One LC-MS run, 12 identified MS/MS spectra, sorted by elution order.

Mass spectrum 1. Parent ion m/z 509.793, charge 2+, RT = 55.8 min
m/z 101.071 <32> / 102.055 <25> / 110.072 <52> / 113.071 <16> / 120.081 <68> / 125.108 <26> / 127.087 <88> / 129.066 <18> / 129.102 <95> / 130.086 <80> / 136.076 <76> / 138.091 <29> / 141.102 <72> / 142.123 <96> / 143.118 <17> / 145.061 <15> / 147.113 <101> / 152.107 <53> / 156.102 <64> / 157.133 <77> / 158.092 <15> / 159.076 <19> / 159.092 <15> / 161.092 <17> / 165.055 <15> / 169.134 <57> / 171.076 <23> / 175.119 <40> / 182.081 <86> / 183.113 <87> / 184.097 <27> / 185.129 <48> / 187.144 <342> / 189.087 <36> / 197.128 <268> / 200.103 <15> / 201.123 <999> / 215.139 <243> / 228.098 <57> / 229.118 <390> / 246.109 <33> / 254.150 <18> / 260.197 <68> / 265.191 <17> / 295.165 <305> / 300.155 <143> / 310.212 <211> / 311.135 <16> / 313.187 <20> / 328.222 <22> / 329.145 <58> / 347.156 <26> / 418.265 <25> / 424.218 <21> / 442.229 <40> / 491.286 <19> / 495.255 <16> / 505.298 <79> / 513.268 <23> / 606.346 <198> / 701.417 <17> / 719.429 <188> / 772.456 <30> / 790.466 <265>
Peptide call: DLALTSGTIK (confidence 0.99)
Matched intensity: 73%
Taxon: Brugia malayi
Stretches of unproven order: D1-L2, G7-T8
Fragment matches:
| m/z | ion |
|---|---|
| 147.113 | y1 |
| 260.197 | y2 |
| 418.265 | y4 |
| 505.298 | y5 |
| 606.346 | y6 |
| 719.429 | y7 |
| 790.466 | y8 |
| 229.118 | b2 |
| 300.155 | b3 |
| 129.102 | y1-H2O |
| 130.086 | y1-NH3 |
| 295.165 | y6-NH3²⁺ |
| 701.417 | y7-H2O |
| 772.456 | y8-H2O |
| 201.123 | a2 |
| 145.061 | SG internal |
| 157.133 | LA-CO internal |
| 159.076 | GT internal |
| 161.092 | TS-CO internal |
| 171.076 | TS-H2O internal |
| 185.129 | LA internal |
| 187.144 | LT-CO internal |
| 189.087 | TS internal |
| 197.128 | LT-H2O internal |
| 215.139 | LT internal |
| 228.098 | TSG-H2O internal |
| 246.109 | TSG internal |
| 347.156 | TSGT internal |

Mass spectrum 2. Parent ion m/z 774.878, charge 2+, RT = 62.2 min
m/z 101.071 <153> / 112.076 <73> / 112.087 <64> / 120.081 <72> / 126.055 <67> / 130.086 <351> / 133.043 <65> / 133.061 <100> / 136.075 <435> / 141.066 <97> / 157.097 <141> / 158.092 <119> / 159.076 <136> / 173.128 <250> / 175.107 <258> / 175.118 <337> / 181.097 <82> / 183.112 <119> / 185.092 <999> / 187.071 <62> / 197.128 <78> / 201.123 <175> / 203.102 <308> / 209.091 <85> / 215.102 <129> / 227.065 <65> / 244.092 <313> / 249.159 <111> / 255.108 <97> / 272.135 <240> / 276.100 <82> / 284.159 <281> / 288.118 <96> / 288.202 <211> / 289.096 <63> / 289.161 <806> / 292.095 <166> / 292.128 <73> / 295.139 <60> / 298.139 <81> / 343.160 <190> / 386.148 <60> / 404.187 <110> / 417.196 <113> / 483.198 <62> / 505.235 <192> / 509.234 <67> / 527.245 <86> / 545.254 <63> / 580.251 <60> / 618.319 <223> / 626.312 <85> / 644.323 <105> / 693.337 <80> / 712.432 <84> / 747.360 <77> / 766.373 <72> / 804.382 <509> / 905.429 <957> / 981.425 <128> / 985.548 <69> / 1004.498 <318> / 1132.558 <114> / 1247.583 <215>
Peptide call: TTVDQVTGELTDNR (confidence 0.99)
Matched intensity: 72%
Taxon: Brugia malayi
Stretches of unproven order: none
Fragment matches:
| m/z | ion |
|---|---|
| 175.118 | y1 |
| 289.161 | y2 |
| 404.187 | y3 |
| 505.235 | y4 |
| 618.319 | y5 |
| 747.360 | y6 |
| 804.382 | y7 |
| 905.429 | y8 |
| 1004.498 | y9 |
| 1132.558 | y10 |
| 1247.583 | y11 |
| 203.102 | b2 |
| 417.196 | b4 |
| 545.254 | b5 |
| 644.323 | b6 |
| 158.092 | y1-NH3 |
| 272.135 | y2-NH3 |
| 185.092 | b2-H2O |
| 284.159 | b3-H2O |
| 527.245 | b5-H2O |
| 626.312 | b6-H2O |
| 175.107 | a2 |
| 141.066 | TG-H2O internal |
| 159.076 | TG internal |
| 173.128 | TV-CO internal |
| 183.112 | TV-H2O internal |
| 187.071 | GE internal |
| 201.123 | TV internal |
| 215.102 | VD internal |
| 244.092 | DQ internal |
| 288.118 | TGE internal |
| 343.160 | VDQ internal |
| 101.071 | Q immonium |
| 112.087 | R-NH3 immonium |

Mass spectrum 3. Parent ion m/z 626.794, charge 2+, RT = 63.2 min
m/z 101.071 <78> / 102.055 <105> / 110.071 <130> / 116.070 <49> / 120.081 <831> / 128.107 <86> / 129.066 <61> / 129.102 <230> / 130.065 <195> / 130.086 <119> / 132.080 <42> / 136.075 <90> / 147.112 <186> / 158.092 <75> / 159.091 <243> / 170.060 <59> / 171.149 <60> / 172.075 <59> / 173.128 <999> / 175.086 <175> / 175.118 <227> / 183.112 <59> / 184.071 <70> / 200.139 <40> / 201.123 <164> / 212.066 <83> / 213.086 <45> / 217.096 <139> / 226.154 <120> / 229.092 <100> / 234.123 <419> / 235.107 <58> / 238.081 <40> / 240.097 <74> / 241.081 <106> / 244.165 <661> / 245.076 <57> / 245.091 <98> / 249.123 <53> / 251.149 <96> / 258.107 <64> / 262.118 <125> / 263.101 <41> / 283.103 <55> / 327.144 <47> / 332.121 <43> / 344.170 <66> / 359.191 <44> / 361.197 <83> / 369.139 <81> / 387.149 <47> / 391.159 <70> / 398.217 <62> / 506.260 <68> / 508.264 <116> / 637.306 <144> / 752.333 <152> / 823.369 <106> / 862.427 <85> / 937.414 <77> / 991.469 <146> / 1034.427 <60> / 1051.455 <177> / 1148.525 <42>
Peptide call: NFEEQVFDPK (confidence 0.99)
Matched intensity: 41%
Taxon: Brugia malayi
Stretches of unproven order: N1-F2, E4-V6
Fragment matches:
| m/z | ion |
|---|---|
| 147.112 | y1 |
| 244.165 | y2 |
| 359.191 | y3 |
| 506.260 | y4 |
| 862.427 | y7 |
| 991.469 | y8 |
| 262.118 | b2 |
| 391.159 | b3 |
| 129.102 | y1-H2O |
| 130.086 | y1-NH3 |
| 226.154 | y2-H2O |
| 245.091 | b2-NH3 |
| 234.123 | a2 |
| 369.139 | EEQ-H2O internal |
| 387.149 | EEQ internal |
| 101.071 | Q immonium |
| 102.055 | E immonium |
| 120.081 | F immonium |

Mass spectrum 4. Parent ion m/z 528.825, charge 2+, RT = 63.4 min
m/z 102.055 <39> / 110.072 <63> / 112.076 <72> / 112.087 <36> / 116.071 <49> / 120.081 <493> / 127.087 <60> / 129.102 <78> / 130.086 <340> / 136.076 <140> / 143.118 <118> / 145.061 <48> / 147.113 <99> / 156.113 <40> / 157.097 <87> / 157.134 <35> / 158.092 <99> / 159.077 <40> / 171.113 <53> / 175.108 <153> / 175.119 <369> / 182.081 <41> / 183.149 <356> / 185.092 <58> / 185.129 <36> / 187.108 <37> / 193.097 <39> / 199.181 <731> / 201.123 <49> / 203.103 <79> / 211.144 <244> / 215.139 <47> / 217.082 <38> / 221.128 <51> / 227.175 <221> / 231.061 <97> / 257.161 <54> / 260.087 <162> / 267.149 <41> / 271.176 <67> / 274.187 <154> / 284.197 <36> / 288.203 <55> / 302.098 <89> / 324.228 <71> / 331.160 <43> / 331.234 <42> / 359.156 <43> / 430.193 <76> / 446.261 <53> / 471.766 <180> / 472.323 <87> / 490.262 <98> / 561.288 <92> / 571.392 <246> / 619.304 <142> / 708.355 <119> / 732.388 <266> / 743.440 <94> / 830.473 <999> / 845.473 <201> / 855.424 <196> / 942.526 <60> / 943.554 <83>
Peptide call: IISGDVALIR (confidence 0.99)
Matched intensity: 39%
Taxon: Brugia malayi
Stretches of unproven order: G4-D5, A7-L8
Fragment matches:
| m/z | ion |
|---|---|
| 175.119 | y1 |
| 288.203 | y2 |
| 472.323 | y4 |
| 571.392 | y5 |
| 743.440 | y7 |
| 830.473 | y8 |
| 943.554 | y9 |
| 227.175 | b2 |
| 158.092 | y1-NH3 |
| 271.176 | y2-NH3 |
| 199.181 | a2 |
| 260.087 | SGD internal |
| 284.197 | VAL internal |
| 359.156 | SGDV internal |
| 112.087 | R-NH3 immonium |
Further peaks fit a co-eluting peptide: LPLLESEVR [z=2] - b2 211.144, y2 274.187, b3 324.228, y4 490.262, y5 619.304, y6 732.388, y7 845.473, y8 942.526

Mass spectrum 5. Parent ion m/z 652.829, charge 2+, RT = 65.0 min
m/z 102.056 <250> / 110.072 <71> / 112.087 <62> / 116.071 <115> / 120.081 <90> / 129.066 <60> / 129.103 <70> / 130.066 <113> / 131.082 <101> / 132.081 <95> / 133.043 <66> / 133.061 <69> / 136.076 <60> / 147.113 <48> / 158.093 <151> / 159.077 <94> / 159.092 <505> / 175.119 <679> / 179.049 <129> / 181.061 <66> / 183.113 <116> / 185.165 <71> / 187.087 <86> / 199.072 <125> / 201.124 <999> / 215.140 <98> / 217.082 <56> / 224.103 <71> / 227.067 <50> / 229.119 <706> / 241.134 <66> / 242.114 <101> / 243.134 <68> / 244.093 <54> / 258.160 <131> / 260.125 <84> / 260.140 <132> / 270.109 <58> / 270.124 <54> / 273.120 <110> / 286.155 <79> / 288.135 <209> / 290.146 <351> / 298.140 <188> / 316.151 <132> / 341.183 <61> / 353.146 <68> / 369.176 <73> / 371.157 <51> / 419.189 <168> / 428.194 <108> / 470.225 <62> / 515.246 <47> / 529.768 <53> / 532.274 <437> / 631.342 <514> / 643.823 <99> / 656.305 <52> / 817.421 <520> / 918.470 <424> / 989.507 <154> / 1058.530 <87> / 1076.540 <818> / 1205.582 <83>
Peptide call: VESATWVLEDR (confidence 0.99)
Matched intensity: 83%
Stretches of unproven order: none
Fragment matches:
| m/z | ion |
|---|---|
| 175.119 | y1 |
| 290.146 | y2 |
| 419.189 | y3 |
| 532.274 | y4 |
| 631.342 | y5 |
| 817.421 | y6 |
| 918.470 | y7 |
| 989.507 | y8 |
| 1076.540 | y9 |
| 1205.582 | y10 |
| 229.119 | b2 |
| 316.151 | b3 |
| 158.093 | y1-NH3 |
| 273.120 | y2-NH3 |
| 515.246 | y4-NH3 |
| 1058.530 | y9-H2O |
| 529.768 | y9-H2O²⁺ |
| 298.140 | b3-H2O |
| 369.176 | b4-H2O |
| 470.225 | b5-H2O |
| 656.305 | b6-H2O |
| 201.124 | a2 |
| 643.823 | parent-H2O²⁺ |
| 131.082 | SA-CO internal |
| 159.077 | SA internal |
| 199.072 | ES-H2O internal |
| 215.140 | LE-CO internal |
| 217.082 | ES internal |
| 242.114 | SAT-H2O internal |
| 243.134 | LE internal |
| 258.160 | WV-CO internal |
| 260.125 | SAT internal |
| 260.140 | TW-CO internal |
| 270.124 | TW-H2O internal |
| 286.155 | WV internal |
| 288.135 | TW internal |
| 102.056 | E immonium |
| 112.087 | R-NH3 immonium |
| 159.092 | W immonium |

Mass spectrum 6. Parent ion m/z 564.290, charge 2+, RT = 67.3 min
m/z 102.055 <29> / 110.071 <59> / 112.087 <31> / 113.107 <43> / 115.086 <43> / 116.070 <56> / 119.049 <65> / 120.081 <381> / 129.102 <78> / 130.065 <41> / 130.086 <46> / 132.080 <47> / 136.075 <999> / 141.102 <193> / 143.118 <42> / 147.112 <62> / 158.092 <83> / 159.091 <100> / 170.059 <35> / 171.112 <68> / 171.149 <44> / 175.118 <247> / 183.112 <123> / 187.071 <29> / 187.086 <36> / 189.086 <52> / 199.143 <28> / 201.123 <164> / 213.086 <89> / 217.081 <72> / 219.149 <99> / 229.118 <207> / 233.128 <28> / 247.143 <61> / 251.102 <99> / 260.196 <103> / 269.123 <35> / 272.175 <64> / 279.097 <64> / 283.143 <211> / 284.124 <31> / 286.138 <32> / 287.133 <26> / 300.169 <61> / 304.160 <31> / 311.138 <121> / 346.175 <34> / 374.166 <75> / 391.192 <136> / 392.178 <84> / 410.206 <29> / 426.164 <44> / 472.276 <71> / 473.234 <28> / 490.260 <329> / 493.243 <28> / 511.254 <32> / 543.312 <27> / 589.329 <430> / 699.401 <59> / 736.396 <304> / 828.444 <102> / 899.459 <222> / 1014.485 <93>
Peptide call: LDYFVVSER (confidence 0.99)
Matched intensity: 71%
Taxon: Brugia malayi
Stretches of unproven order: none
Fragment matches:
| m/z | ion |
|---|---|
| 175.118 | y1 |
| 304.160 | y2 |
| 391.192 | y3 |
| 490.260 | y4 |
| 589.329 | y5 |
| 736.396 | y6 |
| 899.459 | y7 |
| 1014.485 | y8 |
| 229.118 | b2 |
| 392.178 | b3 |
| 158.092 | y1-NH3 |
| 287.133 | y2-NH3 |
| 473.234 | y4-NH3 |
| 374.166 | b3-H2O |
| 201.123 | a2 |
| 171.149 | VV-CO internal |
| 189.086 | SE-CO internal |
| 199.143 | VV internal |
| 217.081 | SE internal |
| 219.149 | FV-CO internal |
| 247.143 | FV internal |
| 251.102 | DY-CO internal |
| 279.097 | DY internal |
| 283.143 | YF-CO internal |
| 311.138 | YF internal |
| 410.206 | YFV internal |
| 426.164 | DYF internal |
| 102.055 | E immonium |
| 112.087 | R-NH3 immonium |
| 120.081 | F immonium |
| 136.075 | Y immonium |

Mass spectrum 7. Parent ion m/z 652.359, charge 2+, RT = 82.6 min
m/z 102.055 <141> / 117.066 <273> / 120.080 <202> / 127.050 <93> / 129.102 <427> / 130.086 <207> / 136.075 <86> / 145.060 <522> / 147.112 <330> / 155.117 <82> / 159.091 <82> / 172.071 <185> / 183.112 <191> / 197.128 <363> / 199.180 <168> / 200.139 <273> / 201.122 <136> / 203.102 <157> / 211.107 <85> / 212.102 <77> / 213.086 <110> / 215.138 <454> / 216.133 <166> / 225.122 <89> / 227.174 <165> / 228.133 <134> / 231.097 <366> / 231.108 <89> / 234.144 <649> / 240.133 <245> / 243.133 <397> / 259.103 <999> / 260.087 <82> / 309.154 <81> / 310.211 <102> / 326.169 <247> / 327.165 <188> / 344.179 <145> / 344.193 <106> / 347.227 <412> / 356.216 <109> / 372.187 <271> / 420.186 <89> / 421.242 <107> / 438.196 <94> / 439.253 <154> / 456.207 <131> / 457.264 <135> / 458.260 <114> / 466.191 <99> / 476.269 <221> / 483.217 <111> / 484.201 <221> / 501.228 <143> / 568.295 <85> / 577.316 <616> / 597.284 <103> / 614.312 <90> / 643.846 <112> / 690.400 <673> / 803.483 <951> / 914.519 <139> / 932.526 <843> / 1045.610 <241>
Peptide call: SGNLELLTELSK (confidence 0.99)
Matched intensity: 86%
Taxon: Brugia malayi
Stretches of unproven order: S1-G2
Fragment matches:
| m/z | ion |
|---|---|
| 147.112 | y1 |
| 234.144 | y2 |
| 347.227 | y3 |
| 476.269 | y4 |
| 577.316 | y5 |
| 690.400 | y6 |
| 803.483 | y7 |
| 932.526 | y8 |
| 1045.610 | y9 |
| 145.060 | b2 |
| 259.103 | b3 |
| 372.187 | b4 |
| 501.228 | b5 |
| 614.312 | b6 |
| 129.102 | y1-H2O |
| 130.086 | y1-NH3 |
| 216.133 | y2-H2O |
| 458.260 | y4-H2O |
| 914.519 | y8-H2O |
| 127.050 | b2-H2O |
| 483.217 | b5-H2O |
| 484.201 | b5-NH3 |
| 597.284 | b6-NH3 |
| 117.066 | a2 |
| 231.108 | a3 |
| 344.193 | a4 |
| 643.846 | parent-NH3²⁺ |
| 172.071 | GN internal |
| 183.112 | LS-H2O internal |
| 197.128 | LT-H2O internal |
| 199.180 | LL-CO internal |
| 200.139 | NL-CO internal |
| 201.122 | LS internal |
| 203.102 | TE-CO internal |
| 213.086 | TE-H2O internal |
| 215.138 | LT internal |
| 225.122 | LE-H2O internal |
| 227.174 | LL internal |
| 228.133 | NL internal |
| 231.097 | TE internal |
| 243.133 | LE internal |
| 326.169 | LTE-H2O internal |
| 344.179 | LTE internal |
| 356.216 | LEL internal |
| 457.264 | ELLT internal |
| 102.055 | E immonium |

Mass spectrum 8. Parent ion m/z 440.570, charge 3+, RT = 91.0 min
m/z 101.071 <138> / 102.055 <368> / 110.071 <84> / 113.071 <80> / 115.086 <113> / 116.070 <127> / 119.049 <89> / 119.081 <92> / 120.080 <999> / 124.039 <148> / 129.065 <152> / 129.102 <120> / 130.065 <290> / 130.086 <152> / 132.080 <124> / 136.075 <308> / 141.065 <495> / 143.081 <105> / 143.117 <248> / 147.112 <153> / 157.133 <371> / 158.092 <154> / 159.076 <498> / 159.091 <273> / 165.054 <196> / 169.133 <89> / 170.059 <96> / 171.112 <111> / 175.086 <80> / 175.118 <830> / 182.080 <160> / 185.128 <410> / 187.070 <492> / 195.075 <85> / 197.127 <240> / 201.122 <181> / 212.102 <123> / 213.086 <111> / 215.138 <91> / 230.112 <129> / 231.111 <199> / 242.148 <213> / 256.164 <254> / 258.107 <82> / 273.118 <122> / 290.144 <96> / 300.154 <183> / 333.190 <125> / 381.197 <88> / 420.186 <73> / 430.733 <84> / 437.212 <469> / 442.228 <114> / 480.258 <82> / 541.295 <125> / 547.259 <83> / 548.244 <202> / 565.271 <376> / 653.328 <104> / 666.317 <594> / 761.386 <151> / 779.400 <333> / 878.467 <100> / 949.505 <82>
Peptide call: GELAAVLTQFDR (confidence 0.99)
Matched intensity: 68%
Stretches of unproven order: G1-E2
Fragment matches:
| m/z | ion |
|---|---|
| 175.118 | y1 |
| 290.144 | y2 |
| 437.212 | y3 |
| 565.271 | y4 |
| 666.317 | y5 |
| 779.400 | y6 |
| 878.467 | y7 |
| 949.505 | y8 |
| 187.070 | b2 |
| 300.154 | b3 |
| 442.228 | b5 |
| 541.295 | b6 |
| 158.092 | y1-NH3 |
| 273.118 | y2-NH3 |
| 420.186 | y3-NH3 |
| 547.259 | y4-H2O |
| 548.244 | y4-NH3 |
| 761.386 | y6-H2O |
| 381.197 | y6-H2O²⁺ |
| 430.733 | y7-H2O²⁺ |
| 159.076 | a2 |
| 115.086 | AA-CO internal |
| 143.081 | AA internal |
| 143.117 | AV-CO internal |
| 157.133 | LA-CO internal |
| 171.112 | AV internal |
| 185.128 | LA internal |
| 197.127 | LT-H2O internal |
| 212.102 | TQ-H2O internal |
| 215.138 | LT internal |
| 230.112 | TQ internal |
| 242.148 | AAV internal |
| 256.164 | LAA internal |
| 101.071 | Q immonium |
| 102.055 | E immonium |
| 120.080 | F immonium |

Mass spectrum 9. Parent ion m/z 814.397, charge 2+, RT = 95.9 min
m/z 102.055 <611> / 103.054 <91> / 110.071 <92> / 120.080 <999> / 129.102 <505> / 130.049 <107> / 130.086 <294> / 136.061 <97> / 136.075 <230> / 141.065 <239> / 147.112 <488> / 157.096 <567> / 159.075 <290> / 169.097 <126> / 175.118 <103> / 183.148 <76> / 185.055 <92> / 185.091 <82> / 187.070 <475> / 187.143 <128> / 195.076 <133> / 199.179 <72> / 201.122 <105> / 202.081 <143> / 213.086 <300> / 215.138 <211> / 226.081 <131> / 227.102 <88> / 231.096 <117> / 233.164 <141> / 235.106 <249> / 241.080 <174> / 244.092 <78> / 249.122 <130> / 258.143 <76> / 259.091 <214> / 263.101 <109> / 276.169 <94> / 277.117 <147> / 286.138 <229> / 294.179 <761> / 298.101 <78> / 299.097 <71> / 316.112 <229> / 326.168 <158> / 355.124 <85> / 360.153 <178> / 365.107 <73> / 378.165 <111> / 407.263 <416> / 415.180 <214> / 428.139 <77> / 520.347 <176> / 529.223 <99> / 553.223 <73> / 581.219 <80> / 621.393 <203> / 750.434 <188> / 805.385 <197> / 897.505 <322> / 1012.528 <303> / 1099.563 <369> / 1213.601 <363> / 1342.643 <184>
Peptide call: VGEENSDFETLLFK (confidence 0.99)
Matched intensity: 82%
Taxon: Brugia malayi
Stretches of unproven order: V1-G2
Fragment matches:
| m/z | ion |
|---|---|
| 147.112 | y1 |
| 294.179 | y2 |
| 407.263 | y3 |
| 520.347 | y4 |
| 621.393 | y5 |
| 750.434 | y6 |
| 897.505 | y7 |
| 1012.528 | y8 |
| 1099.563 | y9 |
| 1213.601 | y10 |
| 1342.643 | y11 |
| 157.096 | b2 |
| 286.138 | b3 |
| 415.180 | b4 |
| 529.223 | b5 |
| 130.086 | y1-NH3 |
| 276.169 | y2-H2O |
| 129.102 | a2 |
| 258.143 | a3 |
| 805.385 | parent-H2O²⁺ |
| 159.075 | GE-CO internal |
| 187.070 | GE internal |
| 187.143 | TL-CO internal |
| 202.081 | NS internal |
| 213.086 | ET-H2O internal |
| 215.138 | TL internal |
| 226.081 | EN-H2O internal |
| 231.096 | ET internal |
| 235.106 | DF-CO internal |
| 241.080 | EE-H2O internal |
| 244.092 | EN internal |
| 249.122 | FE-CO internal |
| 259.091 | EE internal |
| 263.101 | DF internal |
| 277.117 | FE internal |
| 298.101 | GEE-H2O internal |
| 316.112 | GEE internal |
| 360.153 | FET-H2O internal |
| 378.165 | FET internal |
| 102.055 | E immonium |
| 120.080 | F immonium |

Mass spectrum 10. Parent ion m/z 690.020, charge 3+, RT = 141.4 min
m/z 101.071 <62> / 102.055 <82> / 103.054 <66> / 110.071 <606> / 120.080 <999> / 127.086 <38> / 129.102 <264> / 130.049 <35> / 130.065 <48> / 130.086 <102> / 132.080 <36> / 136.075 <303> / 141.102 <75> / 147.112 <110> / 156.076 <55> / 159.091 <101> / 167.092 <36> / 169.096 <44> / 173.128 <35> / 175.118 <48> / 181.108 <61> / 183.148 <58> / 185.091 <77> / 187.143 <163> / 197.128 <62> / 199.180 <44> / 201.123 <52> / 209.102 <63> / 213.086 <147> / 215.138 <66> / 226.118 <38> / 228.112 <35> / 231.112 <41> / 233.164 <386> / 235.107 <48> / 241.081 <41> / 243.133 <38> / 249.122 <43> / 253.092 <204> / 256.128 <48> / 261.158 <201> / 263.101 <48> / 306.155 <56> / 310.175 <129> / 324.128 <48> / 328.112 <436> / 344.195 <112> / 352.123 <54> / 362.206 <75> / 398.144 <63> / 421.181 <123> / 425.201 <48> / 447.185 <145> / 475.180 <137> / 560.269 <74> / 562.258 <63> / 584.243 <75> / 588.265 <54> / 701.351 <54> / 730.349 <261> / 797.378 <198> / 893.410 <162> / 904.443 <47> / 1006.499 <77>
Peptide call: IFTLPDDFLLYPAHDYK (confidence 0.99)
Matched intensity: 82%
Stretches of unproven order: I1-F2, P5-L9, P12-A13
Fragment matches:
| m/z | ion |
|---|---|
| 147.112 | y1 |
| 310.175 | y2 |
| 425.201 | y3 |
| 562.258 | y4 |
| 730.349 | y6 |
| 893.410 | y7 |
| 1006.499 | y8 |
| 797.378 | y13²⁺ |
| 904.443 | y15²⁺ |
| 261.158 | b2 |
| 362.206 | b3 |
| 129.102 | y1-H2O |
| 130.086 | y1-NH3 |
| 344.195 | b3-H2O |
| 233.164 | a2 |
| 141.102 | PA-CO internal |
| 169.096 | PA internal |
| 181.108 | AH-CO internal |
| 185.091 | PD-CO internal |
| 187.143 | TL-CO internal |
| 197.128 | TL-H2O internal |
| 209.102 | AH internal |
| 213.086 | PD internal |
| 215.138 | TL internal |
| 231.112 | FT-H2O internal |
| 235.107 | DF-CO internal |
| 249.122 | FT internal |
| 253.092 | HD internal |
| 263.101 | DF internal |
| 306.155 | PAH internal |
| 324.128 | AHD internal |
| 328.112 | PDD internal |
| 421.181 | PAHD internal |
| 475.180 | PDDF internal |
| 584.243 | PAHDY internal |
| 588.265 | PDDFL internal |
| 701.351 | PDDFLL internal |
| 110.071 | H immonium |
| 120.080 | F immonium |
| 136.075 | Y immonium |

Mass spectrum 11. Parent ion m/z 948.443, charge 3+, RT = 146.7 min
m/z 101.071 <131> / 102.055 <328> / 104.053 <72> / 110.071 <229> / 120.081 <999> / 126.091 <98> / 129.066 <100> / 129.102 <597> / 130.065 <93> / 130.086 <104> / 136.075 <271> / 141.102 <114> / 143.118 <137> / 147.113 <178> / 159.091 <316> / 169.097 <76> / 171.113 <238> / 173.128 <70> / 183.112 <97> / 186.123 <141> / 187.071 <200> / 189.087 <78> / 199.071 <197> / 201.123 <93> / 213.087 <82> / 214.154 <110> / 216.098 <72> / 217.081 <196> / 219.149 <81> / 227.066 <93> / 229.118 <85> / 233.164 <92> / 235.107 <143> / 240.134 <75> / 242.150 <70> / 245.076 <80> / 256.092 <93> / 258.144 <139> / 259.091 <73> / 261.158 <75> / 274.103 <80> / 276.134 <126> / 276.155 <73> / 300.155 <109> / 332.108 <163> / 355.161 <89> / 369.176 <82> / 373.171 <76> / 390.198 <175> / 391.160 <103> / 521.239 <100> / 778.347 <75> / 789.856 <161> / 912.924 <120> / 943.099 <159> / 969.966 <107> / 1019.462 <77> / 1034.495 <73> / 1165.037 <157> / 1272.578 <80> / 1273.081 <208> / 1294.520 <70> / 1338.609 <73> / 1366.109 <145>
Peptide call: LGESEDFQIFVGKVEEEEAWMNEK (confidence 0.90)
Matched intensity: 55%
Taxon: Brugia malayi
Stretches of unproven order: L1-G2, S4-I9, F10-V11, G12-V14, A19-W20
Fragment matches:
| m/z | ion |
|---|---|
| 147.113 | y1 |
| 276.155 | y2 |
| 390.198 | y3 |
| 521.239 | y4 |
| 778.347 | y6 |
| 1294.520 | y10 |
| 789.856 | y13²⁺ |
| 912.924 | y15²⁺ |
| 1272.578 | y21²⁺ |
| 171.113 | b2 |
| 300.155 | b3 |
| 1019.462 | b9 |
| 129.102 | y1-H2O |
| 130.086 | y1-NH3 |
| 258.144 | y2-H2O |
| 373.171 | y3-NH3 |
| 369.176 | b4-H2O |
| 143.118 | a2 |
| 256.092 | GES-H2O internal |
| 274.103 | GES internal |
| 332.108 | SED internal |
| 391.160 | DFQ internal |
| 101.071 | Q immonium |
| 102.055 | E immonium |
| 104.053 | M immonium |
| 120.081 | F immonium |
| 159.091 | W immonium |
| 1273.081 | y21²⁺ 13C |

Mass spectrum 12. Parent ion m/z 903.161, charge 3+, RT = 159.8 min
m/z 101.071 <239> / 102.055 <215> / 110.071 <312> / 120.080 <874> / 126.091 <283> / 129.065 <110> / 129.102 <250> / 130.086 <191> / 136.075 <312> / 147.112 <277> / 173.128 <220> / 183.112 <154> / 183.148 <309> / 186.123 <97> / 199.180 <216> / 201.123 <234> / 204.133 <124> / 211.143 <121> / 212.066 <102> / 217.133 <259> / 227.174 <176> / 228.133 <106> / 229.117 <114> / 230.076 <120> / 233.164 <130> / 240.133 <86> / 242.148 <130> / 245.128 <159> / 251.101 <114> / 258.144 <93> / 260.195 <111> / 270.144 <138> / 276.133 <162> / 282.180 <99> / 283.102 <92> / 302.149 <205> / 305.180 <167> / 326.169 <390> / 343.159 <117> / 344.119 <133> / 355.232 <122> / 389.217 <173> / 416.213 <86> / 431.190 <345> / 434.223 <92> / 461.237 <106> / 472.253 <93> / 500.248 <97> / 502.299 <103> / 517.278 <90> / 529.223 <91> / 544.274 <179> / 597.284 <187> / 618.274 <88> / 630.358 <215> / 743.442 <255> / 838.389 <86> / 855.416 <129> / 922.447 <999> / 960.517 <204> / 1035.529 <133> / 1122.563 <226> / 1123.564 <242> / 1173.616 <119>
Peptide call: ILQAGFIPFGEIVSISIPLDYETGK (confidence 0.99)
Matched intensity: 60%
Taxon: Brugia malayi
Stretches of unproven order: A4-F6, P8-E11, I12-I15, P18-D20
Fragment matches:
| m/z | ion |
|---|---|
| 147.112 | y1 |
| 204.133 | y2 |
| 305.180 | y3 |
| 434.223 | y4 |
| 597.284 | y5 |
| 922.447 | y8 |
| 1035.529 | y9 |
| 1122.563 | y10 |
| 227.174 | b2 |
| 355.232 | b3 |
| 630.358 | b6 |
| 743.442 | b7 |
| 1173.616 | b11 |
| 129.102 | y1-H2O |
| 130.086 | y1-NH3 |
| 186.123 | y2-H2O |
| 416.213 | y4-H2O |
| 199.180 | a2 |
| 276.133 | AGF internal |
| 302.149 | PFG internal |
| 326.169 | PLD internal |
| 389.217 | AGFI internal |
| 431.190 | PFGE internal |
| 544.274 | PFGEI internal |
| 618.274 | PLDYE internal |
| 101.071 | Q immonium |
| 102.055 | E immonium |
| 120.080 | F immonium |
| 136.075 | Y immonium |
| 1123.564 | y10 13C |

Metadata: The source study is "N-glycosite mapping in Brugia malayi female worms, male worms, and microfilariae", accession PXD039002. The specimen is from Brugia malayi. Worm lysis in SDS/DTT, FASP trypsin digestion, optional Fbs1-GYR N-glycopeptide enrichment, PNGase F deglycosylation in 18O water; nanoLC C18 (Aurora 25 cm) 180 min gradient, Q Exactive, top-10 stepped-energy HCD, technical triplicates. The sample: material: microfilariae; time: microfilariae; treatment: PNGase F deglycosylation in 18O water; extract: total tryptic peptides (no enrichment). The protease used was trypsin. Acquisition: HCD on Q Exactive.